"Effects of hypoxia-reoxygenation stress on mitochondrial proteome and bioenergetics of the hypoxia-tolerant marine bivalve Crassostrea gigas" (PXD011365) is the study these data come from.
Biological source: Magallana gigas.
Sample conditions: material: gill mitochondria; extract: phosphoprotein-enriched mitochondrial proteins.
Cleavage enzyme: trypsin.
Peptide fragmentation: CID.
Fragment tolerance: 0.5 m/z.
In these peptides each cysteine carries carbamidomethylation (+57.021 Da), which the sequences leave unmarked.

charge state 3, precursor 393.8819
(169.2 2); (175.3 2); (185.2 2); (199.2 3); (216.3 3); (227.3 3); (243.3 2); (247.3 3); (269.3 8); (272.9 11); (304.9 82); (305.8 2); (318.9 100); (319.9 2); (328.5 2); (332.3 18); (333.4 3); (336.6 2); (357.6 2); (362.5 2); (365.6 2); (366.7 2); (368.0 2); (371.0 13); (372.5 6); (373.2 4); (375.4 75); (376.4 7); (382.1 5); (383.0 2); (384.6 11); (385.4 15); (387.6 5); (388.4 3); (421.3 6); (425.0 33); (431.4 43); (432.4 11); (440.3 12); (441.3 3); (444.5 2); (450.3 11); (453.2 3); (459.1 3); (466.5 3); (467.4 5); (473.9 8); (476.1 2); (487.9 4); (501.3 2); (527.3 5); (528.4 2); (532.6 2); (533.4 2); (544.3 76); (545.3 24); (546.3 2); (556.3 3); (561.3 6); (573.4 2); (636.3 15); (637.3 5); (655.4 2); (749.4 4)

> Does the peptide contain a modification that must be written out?
No modifications to list.

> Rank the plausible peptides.
HAACPVLVGQK
Probability correct: 0.99

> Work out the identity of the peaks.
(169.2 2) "unknown"; (175.3 2) "unknown"; (185.2 2) "unknown"; (199.2 3) "unknown"; (216.3 3) "unknown"; (227.3 3) "unknown"; (243.3 2) "unknown"; (247.3 3) "unknown"; (269.3 8) "b5(2+)"; (272.9 11) "y5(2+)"; (304.9 82) "unknown"; (305.8 2) "unknown"; (318.9 100) "b6(2+)"; (319.9 2) "unknown"; (328.5 2) "unknown"; (332.3 18) "y3"; (333.4 3) "unknown"; (336.6 2) "unknown"; (357.6 2) "unknown"; (362.5 2) "unknown"; (365.6 2) "unknown"; (366.7 2) "unknown"; (368.0 2) "unknown"; (371.0 13) "y7(2+)"; (372.5 6) "unknown"; (373.2 4) "unknown"; (375.4 75) "b7(2+)"; (376.4 7) "unknown"; (382.1 5) "unknown"; (383.0 2) "unknown"; (384.6 11) "unknown"; (385.4 15) "unknown"; (387.6 5) "unknown"; (388.4 3) "unknown"; (421.3 6) "unknown"; (425.0 33) "b8(2+)"; (431.4 43) "y4"; (432.4 11) "y4+i"; (440.3 12) "b4"; (441.3 3) "b4+i"; (444.5 2) "unknown"; (450.3 11) "unknown"; (453.2 3) "unknown"; (459.1 3) "unknown"; (466.5 3) "unknown"; (467.4 5) "unknown"; (473.9 8) "unknown"; (476.1 2) "unknown"; (487.9 4) "unknown"; (501.3 2) "unknown"; (527.3 5) "unknown"; (528.4 2) "unknown"; (532.6 2) "unknown"; (533.4 2) "unknown"; (544.3 76) "y5"; (545.3 24) "y5+i"; (546.3 2) "unknown"; (556.3 3) "unknown"; (561.3 6) "unknown"; (573.4 2) "unknown"; (636.3 15) "b6"; (637.3 5) "b6+i"; (655.4 2) "unknown"; (749.4 4) "b7"

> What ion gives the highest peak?
The peak at m/z 318.9 comes from b6(2+), that is, the first 6 residues (HAACPV), charge 2+.